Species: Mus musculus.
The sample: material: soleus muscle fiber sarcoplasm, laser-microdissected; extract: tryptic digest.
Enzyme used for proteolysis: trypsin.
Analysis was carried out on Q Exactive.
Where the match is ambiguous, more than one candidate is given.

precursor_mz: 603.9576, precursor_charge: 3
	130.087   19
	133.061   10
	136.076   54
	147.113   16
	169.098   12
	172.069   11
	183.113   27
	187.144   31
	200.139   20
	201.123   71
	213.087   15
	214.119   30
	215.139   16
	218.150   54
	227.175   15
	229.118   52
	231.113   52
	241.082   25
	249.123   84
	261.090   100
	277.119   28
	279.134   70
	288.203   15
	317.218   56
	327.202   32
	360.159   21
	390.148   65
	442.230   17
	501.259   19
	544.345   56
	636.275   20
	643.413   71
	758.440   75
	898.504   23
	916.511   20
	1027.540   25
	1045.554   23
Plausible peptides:
1. EFMEVEEGTDVNIVAK [0.99]
Molecular formula: C78H124N18O29S; Calculated monoisotopic mass: 1808.8502 Da; Mass error: +0.4 ppm; Backbone bonds with an ion: 10 of 15; Taxon: Mus musculus
Marked peaks: 130.087 is y1-NH3, 147.113 is y1, 200.139 is y2-H2O, 201.123 is y2-NH3, 214.119 is internal-VN, 218.150 is y2, 229.118 is internal-EV, 249.123 is a2, 261.090 is internal-ME, 277.119 is b2, 317.218 is y3, 327.202 is internal-VNI, 360.159 is internal-MEV, 390.148 is b3-H2O, 442.230 is internal-DVNI, 544.345 is y5, 636.275 is b5, 643.413 is y6, 758.440 is y7, 898.504 is y9-H2O, 916.511 is y9, 1027.540 is y10-H2O, 1045.554 is y10